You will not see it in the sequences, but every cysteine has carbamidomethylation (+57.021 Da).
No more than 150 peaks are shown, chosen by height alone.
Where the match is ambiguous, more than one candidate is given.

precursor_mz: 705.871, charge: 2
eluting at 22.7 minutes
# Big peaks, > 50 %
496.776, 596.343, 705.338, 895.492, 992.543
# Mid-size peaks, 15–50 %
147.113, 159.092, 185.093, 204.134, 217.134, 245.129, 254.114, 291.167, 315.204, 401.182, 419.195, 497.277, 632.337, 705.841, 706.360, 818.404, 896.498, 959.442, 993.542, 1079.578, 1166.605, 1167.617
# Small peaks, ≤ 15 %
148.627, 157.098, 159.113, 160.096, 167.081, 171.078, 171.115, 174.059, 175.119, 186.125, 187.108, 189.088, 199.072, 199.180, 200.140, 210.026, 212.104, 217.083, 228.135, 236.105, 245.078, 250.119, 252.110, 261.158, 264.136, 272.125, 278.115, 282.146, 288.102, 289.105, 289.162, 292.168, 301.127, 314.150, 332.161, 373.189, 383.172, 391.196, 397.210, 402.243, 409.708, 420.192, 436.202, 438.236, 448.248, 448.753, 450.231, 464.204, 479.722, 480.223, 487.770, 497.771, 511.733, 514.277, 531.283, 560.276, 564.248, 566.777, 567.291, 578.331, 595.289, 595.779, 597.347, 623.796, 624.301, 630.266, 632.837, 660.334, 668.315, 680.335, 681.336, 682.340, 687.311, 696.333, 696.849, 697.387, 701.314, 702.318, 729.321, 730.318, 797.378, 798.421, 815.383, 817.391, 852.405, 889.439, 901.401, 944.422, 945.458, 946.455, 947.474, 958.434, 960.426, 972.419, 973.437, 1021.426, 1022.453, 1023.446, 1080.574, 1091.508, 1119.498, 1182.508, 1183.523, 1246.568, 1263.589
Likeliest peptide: FPSSPPTTPPSPAK (secure)
PTMs: none | Monoisotopic mass: 1409.7191 Da | Explained intensity: 54% | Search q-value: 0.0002 | Neutral mass: 1409.727 Da | Order not shown by the fragments: P6-T7, P9-S11, P12-A13
Assigned peaks:
147.113	y1
315.204	y3
596.343	y6
697.387	y7
895.492	y9
448.248	y9^2
992.543	y10
496.776	y10^2
1079.578	y11
1166.605	y12
632.337	y13^2
245.129	b2
332.161	b3
419.195	b4
815.383	b8
200.140	y2-H2O
578.331	y6-H2O
487.770	y10-H2O^2
531.283	y11-H2O^2
314.150	b3-H2O
401.182	b4-H2O
595.289	b6-H2O
696.333	b7-H2O
797.378	b8-H2O
217.134	a2
391.196	a4
157.098	int PS-CO
167.081	int PS-H2O
185.093	int PS
254.114	int PSS-H2O
264.136	int SPP-H2O
272.125	int PSS
282.146	int SPP
397.210	int PPTT
497.277	y10^2 13C
597.347	y6 13C
632.837	y13^2 13C
896.498	y9 13C
993.542	y10 13C
1080.574	y11 13C
1167.617	y12 13C

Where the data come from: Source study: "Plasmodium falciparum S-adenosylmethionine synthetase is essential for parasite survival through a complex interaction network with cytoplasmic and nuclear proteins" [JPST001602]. The study characterises S-adenosylmethionine synthetase (PfSAMS) of Plasmodium falciparum with a conditional knockdown and proximity-dependent biotin identification (BioID). Parasite lines expressing PfSAMS fused to GFP-BirA were biotin-labelled, and biotinylated proteins from schizonts or gametocytes were enriched on streptavidin and compared with controls to define the PfSAMS interaction network. Peptides were produced with trypsin as the protease. Fragmentation = HCD.